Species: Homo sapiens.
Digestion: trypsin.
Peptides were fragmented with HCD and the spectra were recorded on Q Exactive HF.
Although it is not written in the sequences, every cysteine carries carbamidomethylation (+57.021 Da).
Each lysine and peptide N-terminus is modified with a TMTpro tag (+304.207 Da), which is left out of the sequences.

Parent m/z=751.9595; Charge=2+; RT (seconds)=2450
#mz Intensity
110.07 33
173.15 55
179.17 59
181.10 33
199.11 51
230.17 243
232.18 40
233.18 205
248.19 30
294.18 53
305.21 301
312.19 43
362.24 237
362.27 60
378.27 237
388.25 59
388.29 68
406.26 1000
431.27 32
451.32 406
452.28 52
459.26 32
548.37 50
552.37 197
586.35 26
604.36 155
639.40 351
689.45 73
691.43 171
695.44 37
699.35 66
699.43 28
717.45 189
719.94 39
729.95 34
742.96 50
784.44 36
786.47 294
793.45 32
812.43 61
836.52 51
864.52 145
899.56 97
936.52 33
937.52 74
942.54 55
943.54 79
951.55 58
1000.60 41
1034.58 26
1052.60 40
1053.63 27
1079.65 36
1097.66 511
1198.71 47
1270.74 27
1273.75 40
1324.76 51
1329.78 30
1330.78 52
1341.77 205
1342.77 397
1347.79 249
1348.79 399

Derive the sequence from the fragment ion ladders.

Precursor neutral mass is 1501.904 Da (m/z 751.9595, charge state 2+).

The y series is read from the C-terminus and starts from water plus a proton (19.018):
y1 451.32: +432.30 = K(+304.21)
y2 552.37: +101.05 = T
y3 639.40: +87.03 = S
y4 786.47: +147.07 = F
y5 899.56: +113.09 = L/I
y6 1000.60: +101.04 = T
y7 1097.66: +97.06 = P
From the last y ion to the whole peptide (MH+): 405.25 = T with the terminal +304.21

b-ion series, N-terminus onward, starting at 1.007 (a proton):
b1 406.26: +405.25 = T with the terminal +304.21
b3 604.36: +198.10 = tentatively P + T, order unknown
b4 717.45: +113.09 = L/I
b5 864.52: +147.07 = F
b6 951.55: +87.03 = S
b7 1052.60: +101.05 = T
Delta (MH+ - H2O - last b): 432.30 = K(+304.21)

TPTLFSTK is the matched peptide, and its calculated mass is 1501.900 Da. These steps cannot tell L from I.

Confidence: 0.99
Ions assigned: 181.10 [int(PT-H2O)] | 199.11 [int(PT)] | 294.18 [int(PTL-H2O)] | 305.21 [whole tag] | 312.19 [int(PTL)] | 378.27 [a1] | 406.26 [b1] | 451.32 [y1] | 459.26 [int(PTLF)] | 552.37 [y2] | 586.35 [b3-H2O] | 604.36 [b3] | 639.40 [y3] | 689.45 [a4] | 699.43 [b4-H2O] | 717.45 [b4] | 742.96 [p-H2O++] | 786.47 [y4] | 836.52 [a5] | 864.52 [b5] | 899.56 [y5] | 951.55 [b6] | 1000.60 [y6] | 1034.58 [b7-H2O] | 1052.60 [b7] | 1079.65 [y7-H2O] | 1097.66 [y7]